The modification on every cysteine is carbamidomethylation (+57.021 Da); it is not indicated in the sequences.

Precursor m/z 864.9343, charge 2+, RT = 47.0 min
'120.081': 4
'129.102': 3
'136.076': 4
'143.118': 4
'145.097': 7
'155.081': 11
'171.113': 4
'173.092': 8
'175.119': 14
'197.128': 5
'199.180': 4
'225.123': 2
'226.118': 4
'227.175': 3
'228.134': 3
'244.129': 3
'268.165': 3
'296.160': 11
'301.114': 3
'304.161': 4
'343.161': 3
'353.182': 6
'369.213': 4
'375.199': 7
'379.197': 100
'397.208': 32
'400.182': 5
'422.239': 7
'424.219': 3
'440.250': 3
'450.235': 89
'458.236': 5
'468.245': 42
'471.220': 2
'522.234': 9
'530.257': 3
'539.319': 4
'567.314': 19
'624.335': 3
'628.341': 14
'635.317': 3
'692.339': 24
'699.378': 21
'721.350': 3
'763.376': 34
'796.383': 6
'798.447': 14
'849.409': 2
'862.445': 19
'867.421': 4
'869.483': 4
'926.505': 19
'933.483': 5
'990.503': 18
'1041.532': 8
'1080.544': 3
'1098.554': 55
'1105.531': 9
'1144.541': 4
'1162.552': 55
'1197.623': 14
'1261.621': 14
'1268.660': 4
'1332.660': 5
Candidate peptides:
#1 [Gln->pyro-Glu]-QIATAVGDGAVAGIM[Oxidation]AER - 99%
Calculated monoisotopic mass: 1727.8512 Da
Bonds covered: 16 of 17
Source protein: Thioredoxin reductase (Cthe_1946, A3DGT5)
Location: 403-420
Protein's organism: Acetivibrio thermocellus
Neutral mass: 1727.854 Da
Ions assigned:
ion	m/z
y1	175.119
y2	304.161
y3	375.199
y4	522.234
y5	635.317
y6	692.339
y7	763.376
y8	862.445
y9	933.483
y10	990.503
y11	1105.531
y12	1162.552
y13	1261.621
y14	1332.660
b2	225.123
b3	296.160
b4	397.208
b5	468.245
b6	567.314
b7	624.335
b9	796.383
b10	867.421
y6-CH4SO	628.341
y7-CH4SO	699.378
y8-CH4SO	798.447
y9-CH4SO	869.483
y9-H2O++	458.236
y10-CH4SO	926.505
y11-CH4SO	1041.532
y12-CH4SO	1098.554
y12-H2O	1144.541
y13-CH4SO	1197.623
y14-CH4SO	1268.660
b4-H2O	379.197
b5-H2O	450.235
b8-H2O	721.350
b10-H2O	849.409
a2	197.128
a3	268.165
a4	369.213
a5	440.250
a6	539.319
internal AV-CO	143.118
internal AT-CO	145.097
internal AT-H2O	155.081
internal AV	171.113
internal AT	173.092
internal ATA-H2O	226.118
internal AVG	228.134
internal ATA	244.129
internal GDGA	301.114
internal AVGD	343.161

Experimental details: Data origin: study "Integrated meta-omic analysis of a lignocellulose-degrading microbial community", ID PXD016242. Sample conditions: organism: SEM1b microbial consortium (Ruminiclostridium thermocellum, Coprothermobacter proteolyticus, Methanothermobacter thermautotrophicus and others); material: cells from culture; medium: spruce cellulose medium; time: 23 h. Digested with trypsin. Setup: Q Exactive, HCD.